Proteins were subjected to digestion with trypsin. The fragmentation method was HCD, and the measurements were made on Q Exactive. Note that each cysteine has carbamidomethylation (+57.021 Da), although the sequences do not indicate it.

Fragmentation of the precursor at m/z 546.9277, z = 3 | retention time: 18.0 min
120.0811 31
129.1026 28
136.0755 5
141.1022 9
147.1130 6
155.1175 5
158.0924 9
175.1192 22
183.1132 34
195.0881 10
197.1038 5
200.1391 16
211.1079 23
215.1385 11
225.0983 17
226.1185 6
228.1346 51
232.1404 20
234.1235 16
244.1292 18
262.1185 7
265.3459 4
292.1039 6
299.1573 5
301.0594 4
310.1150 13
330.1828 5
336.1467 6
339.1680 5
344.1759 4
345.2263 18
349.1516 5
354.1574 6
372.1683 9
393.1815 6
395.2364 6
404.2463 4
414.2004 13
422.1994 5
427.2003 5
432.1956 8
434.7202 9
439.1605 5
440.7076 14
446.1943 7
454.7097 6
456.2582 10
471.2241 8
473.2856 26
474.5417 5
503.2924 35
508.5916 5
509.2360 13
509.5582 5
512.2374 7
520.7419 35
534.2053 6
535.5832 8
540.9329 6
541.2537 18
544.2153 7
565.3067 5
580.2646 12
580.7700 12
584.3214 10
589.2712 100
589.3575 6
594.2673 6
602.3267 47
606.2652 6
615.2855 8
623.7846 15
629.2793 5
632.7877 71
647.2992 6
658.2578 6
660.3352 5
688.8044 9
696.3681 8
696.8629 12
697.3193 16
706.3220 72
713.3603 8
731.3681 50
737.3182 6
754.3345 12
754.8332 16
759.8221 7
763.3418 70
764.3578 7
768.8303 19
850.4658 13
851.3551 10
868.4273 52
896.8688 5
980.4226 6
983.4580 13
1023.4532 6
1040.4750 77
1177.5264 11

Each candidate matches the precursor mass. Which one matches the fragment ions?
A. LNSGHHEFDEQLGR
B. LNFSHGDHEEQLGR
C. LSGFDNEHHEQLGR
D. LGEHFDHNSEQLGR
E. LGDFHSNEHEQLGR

B; LNFSHGDHEEQLGR. Matches (b and y ions) = 8 for A, 18 for B, 6 for C, 6 for D and 8 for E.

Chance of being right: 0.99
Fragment matches: Imm-F at 120.0811, y1-NH3 at 158.0924, y1 at 175.1192, int. HG at 195.0881, int. SH-CO at 197.1038, a2 at 200.1391, b2-NH3 at 211.1079, int. SH at 225.0983, b2 at 228.1346, y2 at 232.1404, int. NF-CO at 234.1235, int. NF at 262.1185, int. HGD at 310.1150, y3 at 345.2263, int. NFS at 349.1516, int. FSH-H2O at 354.1574, int. FSH at 372.1683, y7++ at 434.7202, int. GDHE at 439.1605, b8-NH3++ at 446.1943, b8++ at 454.7097, y4-NH3 at 456.2582, y4 at 473.2856, y9++ at 520.7419, p-NH3+++ at 541.2537, y10-H2O++ at 580.2646, y10-H2O++ iso1 at 580.7700, y5-H2O at 584.3214, y10++ at 589.2712, y5 at 602.3267, y11-H2O++ at 623.7846, y11++ at 632.7877, y12-H2O++ at 697.3193, y12++ at 706.3220, y6-H2O at 713.3603, y6 at 731.3681, y13-H2O++ at 754.3345, y13-NH3++ at 754.8332, y13++ at 763.3418, y7 at 868.4273, y8 at 983.4580, y9-NH3 at 1023.4532, y9 at 1040.4750, y10 at 1177.5264